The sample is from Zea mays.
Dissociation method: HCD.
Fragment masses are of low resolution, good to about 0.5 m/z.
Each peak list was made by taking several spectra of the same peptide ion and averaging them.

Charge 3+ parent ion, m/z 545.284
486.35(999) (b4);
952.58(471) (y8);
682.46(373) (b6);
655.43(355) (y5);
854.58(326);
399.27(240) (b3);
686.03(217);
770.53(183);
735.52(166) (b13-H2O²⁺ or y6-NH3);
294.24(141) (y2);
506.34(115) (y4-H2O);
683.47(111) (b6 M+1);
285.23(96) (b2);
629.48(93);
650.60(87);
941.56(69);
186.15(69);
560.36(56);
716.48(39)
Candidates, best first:
- RQNSPVSLPMETFK [high, 90%]
Monoisotopic mass: 1632.8294 Da
Matched intensity: 73%
Residues the ladder does not order: R1-Q2, P5-V6, S7-P9, M10-T12, F13-K14